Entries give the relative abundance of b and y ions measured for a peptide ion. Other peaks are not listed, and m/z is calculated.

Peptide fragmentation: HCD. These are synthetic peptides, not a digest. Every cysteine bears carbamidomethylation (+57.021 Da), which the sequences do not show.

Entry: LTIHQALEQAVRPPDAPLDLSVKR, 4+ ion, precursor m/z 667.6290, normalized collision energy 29
175.119 ... 24 <y1>
215.139 ... 22 <b2>
245.161 ... 7 <y4^2>
301.703 ... 33 <y5^2>
303.214 ... 4 <y2>
359.216 ... 9 <y6^2>
389.235 ... 4 <b7^2>
402.282 ... 8 <y3>
453.756 ... 8 <b8^2>
464.285 ... 66 <y8^2>
465.282 ... 18 <b4>
489.314 ... 47 <y4>
499.803 ... 20 <y9^2>
517.785 ... 11 <b9^2>
553.304 ... 16 <b10^2>
557.306 ... 8 <b15^3>
580.985 ... 7 <b16^3>
588.004 ... 8 <y16^3>
593.341 ... 11 <b5>
602.398 ... 32 <y5>
631.018 ... 6 <y17^3>
654.370 ... 17 <y12^2>
664.378 ... 24 <b6>
680.888 ... 19 <b12^2>
692.392 ... 12 <y19^3>
717.425 ... 60 <y6>
729.415 ... 23 <b13^2>
735.078 ... 15 <y20^3>
777.462 ... 12 <b7>
780.764 ... 26 <y21^3>
781.954 ... 14 <y14^2>
817.473 ... 28 <y15^2>
818.459 ... 17 <y22^3>
830.509 ... 15 <y7>
835.455 ... 32 <b15^2>
870.973 ... 100 <b16^2>
881.502 ... 21 <y16^2>
906.504 ... 11 <b8>
946.023 ... 11 <y17^2>
1033.555 ... 21 <b19^2>
1034.563 ... 16 <b9>

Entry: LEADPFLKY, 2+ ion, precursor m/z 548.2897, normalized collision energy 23
182.081 ... 10 <y1>
243.134 ... 100 <b2>
310.176 ... 21 <y2>
314.171 ... 12 <b3>
334.194 ... 2 <y5^2>
391.708 ... 1 <y6^2>
423.260 ... 4 <y3>
427.226 ... 1 <y7^2>
429.198 ... 24 <b4>
457.753 ... 2 <b8^2>
491.748 ... 2 <y8^2>
526.251 ... 1 <b5>
570.329 ... 2 <y4>
667.381 ... 43 <y5>
673.319 ... 5 <b6>
782.408 ... 14 <y6>
786.403 ... 19 <b7>
853.445 ... 88 <y7>
914.498 ... 5 <b8>
982.488 ... 17 <y8>

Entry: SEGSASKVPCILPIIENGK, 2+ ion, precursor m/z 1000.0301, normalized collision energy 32
147.113 ... 17 <y1>
204.134 ... 18 <y2>
217.082 ... 10 <b2>
274.103 ... 6 <b3>
318.177 ... 29 <y3>
361.135 ... 8 <b4>
432.173 ... 15 <b5>
447.220 ... 20 <y4>
519.205 ... 17 <b6>
560.304 ... 33 <y5>
647.299 ... 28 <b7>
746.368 ... 100 <b8>
770.441 ... 91 <y7>
883.525 ... 23 <y8>
1116.535 ... 12 <b11>
1156.639 ... 8 <y10>
1229.620 ... 17 <b12>
1253.692 ... 86 <y11>
1352.761 ... 14 <y12>

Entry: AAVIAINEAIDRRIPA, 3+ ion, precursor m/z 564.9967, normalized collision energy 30
143.081 ... 9 <b2>
187.108 ... 2 <y2>
242.150 ... 18 <b3>
300.192 ... 1 <y3>
306.701 ... 3 <y5^2>
355.234 ... 3 <b4>
420.756 ... 1 <y7^2>
426.271 ... 2 <b5>
456.275 ... 2 <y8^2>
520.796 ... 1 <y9^2>
577.817 ... 8 <y10^2>
612.394 ... 6 <y5>
634.359 ... 28 <y11^2>
669.878 ... 100 <y12^2>
726.420 ... 84 <y13^2>
727.421 ... 14 <y6>
775.954 ... 27 <y14^2>
811.473 ... 3 <y15^2>

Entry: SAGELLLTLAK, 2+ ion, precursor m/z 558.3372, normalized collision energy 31
147.113 ... 14 <y1>
159.076 ... 77 <b2>
216.098 ... 31 <b3>
218.150 ... 29 <y2>
331.234 ... 25 <y3>
345.140 ... 27 <b4>
386.271 ... 1 <y7^2>
432.282 ... 46 <y4>
458.225 ... 11 <b5>
545.366 ... 71 <y5>
571.309 ... 4 <b6>
658.450 ... 80 <y6>
684.393 ... 1 <b7>
771.534 ... 75 <y7>
900.576 ... 15 <y8>
957.598 ... 100 <y9>
1028.635 ... 3 <y10>

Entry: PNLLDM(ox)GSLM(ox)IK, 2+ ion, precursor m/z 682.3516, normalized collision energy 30
147.113 ... 14 <y1>
212.103 ... 100 <b2>
260.197 ... 11 <y2>
325.187 ... 81 <b3>
406.206 ... 1 <y7^2>
407.232 ... 11 <y3>
438.271 ... 15 <b4>
463.720 ... 1 <y8^2>
553.298 ... 17 <b5>
576.804 ... 4 <y10^2>
607.348 ... 5 <y5>
633.825 ... 4 <y11^2>
664.370 ... 21 <y6>
700.333 ... 2 <b6>
811.405 ... 25 <y7>
844.387 ... 4 <b8>
926.432 ... 52 <y8>
957.471 ... 5 <b9>
1039.516 ... 31 <y9>
1104.506 ... 4 <b10>
1152.600 ... 20 <y10>
1217.590 ... 2 <b11>
1266.643 ... 8 <y11>

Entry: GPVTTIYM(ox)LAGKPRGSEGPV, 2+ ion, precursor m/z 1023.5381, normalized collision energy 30
155.081 ... 19 <b2>
215.139 ... 12 <y2>
254.150 ... 17 <b3>
272.160 ... 5 <y3>
355.198 ... 20 <b4>
456.245 ... 16 <b5>
569.329 ... 13 <b6>
732.393 ... 10 <b7>
739.377 ... 14 <y14^2>
751.413 ... 5 <b14^2>
798.410 ... 100 <y8>
846.443 ... 9 <y16^2>
879.428 ... 8 <b8>
887.961 ... 10 <b17^2>
896.967 ... 19 <y17^2>
926.505 ... 20 <y9>
983.527 ... 73 <y10>
1054.564 ... 63 <y11>
1063.549 ... 6 <b10>
1167.648 ... 33 <y12>
1248.666 ... 8 <b12>
1314.683 ... 17 <y13>
1477.747 ... 31 <y14>
1590.831 ... 5 <y15>

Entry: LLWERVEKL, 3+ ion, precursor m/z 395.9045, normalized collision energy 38
132.102 ... 39 <y1>
227.175 ... 11 <b2>
260.197 ... 28 <y2>
322.708 ... 5 <y5^2>
480.269 ... 13 <y7^2>
644.409 ... 28 <y5>
773.452 ... 100 <y6>
959.531 ... 69 <y7>

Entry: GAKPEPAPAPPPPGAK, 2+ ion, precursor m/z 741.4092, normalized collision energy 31
129.066 ... 2 <b2>
147.113 ... 10 <y1>
354.214 ... 9 <b4>
372.224 ... 15 <y4>
416.240 ... 21 <y9^2>
458.748 ... 7 <b10^2>
469.277 ... 29 <y5>
483.256 ... 24 <b5>
500.285 ... 15 <y11^2>
566.330 ... 23 <y6>
613.332 ... 10 <y13^2>
651.346 ... 11 <b7>
663.382 ... 100 <y7>
668.356 ... 9 <b15^2>
819.436 ... 15 <b9>
831.472 ... 33 <y9>
902.509 ... 6 <y10>
999.562 ... 71 <y11>
1128.605 ... 10 <y12>
1225.658 ... 78 <y13>

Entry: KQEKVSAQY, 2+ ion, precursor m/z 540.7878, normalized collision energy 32
182.081 ... 99 <y1>
257.161 ... 20 <b2>
310.140 ... 48 <y2>
381.177 ... 9 <y3>
386.203 ... 73 <b3>
450.251 ... 56 <b8^2>
514.298 ... 48 <b4>
567.277 ... 7 <y5>
613.367 ... 55 <b5>
695.372 ... 28 <y6>
700.399 ... 29 <b6>
771.436 ... 100 <b7>
824.415 ... 73 <y7>
899.495 ... 56 <b8>
952.473 ... 57 <y8>

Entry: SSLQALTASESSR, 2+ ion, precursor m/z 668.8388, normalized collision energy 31
175.071 ... 8 <b2>
175.119 ... 19 <y1>
288.155 ... 5 <b3>
349.183 ... 9 <y3>
369.175 ... 10 <y7^2>
416.214 ... 10 <b4>
487.251 ... 15 <b5>
565.258 ... 23 <y5>
625.323 ... 6 <y12^2>
636.295 ... 35 <y6>
737.342 ... 100 <y7>
850.427 ... 60 <y8>
921.464 ... 75 <y9>
1049.522 ... 26 <y10>

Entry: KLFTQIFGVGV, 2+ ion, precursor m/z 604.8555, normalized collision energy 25
118.086 ... 10 <y1>
175.108 ... 100 <y2>
242.186 ... 3 <b2>
274.176 ... 9 <y3>
331.198 ... 14 <y4>
366.226 ... 1 <b6^2>
389.255 ... 8 <b3>
439.760 ... 3 <b7^2>
468.271 ... 17 <b8^2>
478.266 ... 20 <y5>
490.302 ... 5 <b4>
517.805 ... 19 <b9^2>
546.316 ... 15 <b10^2>
591.350 ... 6 <y6>
618.361 ... 7 <b5>
719.409 ... 2 <y7>
731.445 ... 21 <b6>
820.456 ... 3 <y8>
878.513 ... 21 <b7>
935.535 ... 39 <b8>
967.525 ... 1 <y9>
1034.603 ... 72 <b9>
1091.625 ... 11 <b10>

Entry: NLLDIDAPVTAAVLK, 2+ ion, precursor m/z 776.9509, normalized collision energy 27
147.113 ... 11 <y1>
228.134 ... 84 <b2>
260.197 ... 17 <y2>
341.218 ... 59 <b3>
359.265 ... 7 <y3>
430.302 ... 9 <y4>
456.245 ... 68 <b4>
501.340 ... 3 <y5>
569.329 ... 15 <b5>
602.387 ... 4 <y6>
663.387 ... 3 <y13^2>
684.356 ... 8 <b6>
701.456 ... 2 <y7>
755.393 ... 15 <b7>
798.508 ... 78 <y8>
869.545 ... 44 <y9>
984.572 ... 100 <y10>
1097.656 ... 34 <y11>
1194.636 ... 2 <b12>
1212.683 ... 91 <y12>
1325.767 ... 40 <y13>